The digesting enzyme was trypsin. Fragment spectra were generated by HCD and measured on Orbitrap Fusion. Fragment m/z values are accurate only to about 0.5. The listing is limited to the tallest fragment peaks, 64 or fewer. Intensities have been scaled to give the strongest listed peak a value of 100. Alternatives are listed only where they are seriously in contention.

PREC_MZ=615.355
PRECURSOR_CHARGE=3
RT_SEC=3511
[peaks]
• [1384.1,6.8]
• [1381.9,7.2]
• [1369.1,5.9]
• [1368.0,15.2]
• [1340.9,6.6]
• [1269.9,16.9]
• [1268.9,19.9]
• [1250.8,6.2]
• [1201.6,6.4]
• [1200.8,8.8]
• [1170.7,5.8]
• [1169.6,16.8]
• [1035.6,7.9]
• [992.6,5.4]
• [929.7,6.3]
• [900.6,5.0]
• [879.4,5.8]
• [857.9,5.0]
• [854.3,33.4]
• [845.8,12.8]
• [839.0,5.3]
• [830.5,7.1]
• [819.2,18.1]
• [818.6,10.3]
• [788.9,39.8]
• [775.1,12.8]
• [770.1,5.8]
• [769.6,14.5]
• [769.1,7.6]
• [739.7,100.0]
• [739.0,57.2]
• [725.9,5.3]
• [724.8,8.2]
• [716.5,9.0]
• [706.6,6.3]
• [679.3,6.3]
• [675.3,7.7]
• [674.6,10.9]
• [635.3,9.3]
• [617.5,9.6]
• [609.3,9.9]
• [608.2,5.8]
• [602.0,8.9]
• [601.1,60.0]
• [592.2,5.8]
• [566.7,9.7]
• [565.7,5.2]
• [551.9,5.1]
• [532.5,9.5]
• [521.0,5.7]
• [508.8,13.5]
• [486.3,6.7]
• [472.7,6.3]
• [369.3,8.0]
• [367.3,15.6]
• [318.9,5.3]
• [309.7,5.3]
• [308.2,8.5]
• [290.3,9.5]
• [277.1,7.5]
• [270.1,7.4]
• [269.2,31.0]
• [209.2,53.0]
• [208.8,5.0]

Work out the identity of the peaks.
269.2: y2
769.1: y14^2
818.6: y15^2
854.3: y16^2
209.2: b2
308.2: b3
367.3: b7^2
830.5: b8
929.7: b9
508.8: b10^2
565.7: b11^2
1200.8: b12
601.1: b12^2
674.6: b13^2
739.0: b14^2
788.9: b15^2
716.5: b7-17
609.3: parent-18^3

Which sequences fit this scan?
1. HAVGLVRPVSIAFEVIH | high

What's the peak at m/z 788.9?
The peak at m/z 788.9 comes from b15^2, that is, the first 15 residues (HAVGLVRPVSIAFEV), charge 2+.